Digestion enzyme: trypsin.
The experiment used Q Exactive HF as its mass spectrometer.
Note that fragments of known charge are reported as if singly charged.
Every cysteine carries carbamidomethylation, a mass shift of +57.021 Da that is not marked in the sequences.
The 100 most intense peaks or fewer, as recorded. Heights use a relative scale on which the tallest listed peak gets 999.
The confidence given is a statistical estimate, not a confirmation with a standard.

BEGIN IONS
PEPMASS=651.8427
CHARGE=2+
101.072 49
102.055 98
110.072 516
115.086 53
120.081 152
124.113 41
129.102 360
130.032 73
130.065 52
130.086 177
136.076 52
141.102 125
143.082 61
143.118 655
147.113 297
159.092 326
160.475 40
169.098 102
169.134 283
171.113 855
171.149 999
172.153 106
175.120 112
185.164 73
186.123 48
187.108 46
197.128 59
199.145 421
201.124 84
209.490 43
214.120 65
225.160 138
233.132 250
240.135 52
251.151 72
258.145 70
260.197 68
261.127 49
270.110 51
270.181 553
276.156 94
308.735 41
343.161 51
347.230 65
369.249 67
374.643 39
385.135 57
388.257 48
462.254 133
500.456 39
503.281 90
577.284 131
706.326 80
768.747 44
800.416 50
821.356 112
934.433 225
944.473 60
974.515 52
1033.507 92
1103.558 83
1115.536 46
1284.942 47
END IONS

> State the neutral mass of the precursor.
The neutral mass is 1301.671 Da, from (m/z − 1.00728) × 2.

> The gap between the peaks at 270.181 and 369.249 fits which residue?
The match is valine (V): gap 99.068, residue mass 99.068.

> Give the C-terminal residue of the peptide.
Lysine (K).

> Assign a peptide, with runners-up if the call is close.
- AVVVLDEN[Deamidated]DTVK (99%)

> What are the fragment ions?
102.055 immonium E
129.102 y1-H2O+
130.086 y1-NH3+
143.118 a2+
147.113 y1+
171.113 b2+
270.181 b3+
347.230 y3+
369.249 b4+
462.254 y4+
577.284 y5+
706.326 y6+
821.356 y7+
934.433 y8+
1033.507 y9+

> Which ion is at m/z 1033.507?
That peak, m/z 1033.507, is y9+: the last 9 residues (VLDENDTVK), charge 1+.

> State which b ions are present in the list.
b2, b3 and b4.

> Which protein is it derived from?
Thiol peroxidase (tpx, Q0K6X1), residues 133 to 144.

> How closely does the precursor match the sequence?
Error in ppm: -0.5 (calculated m/z 651.8430).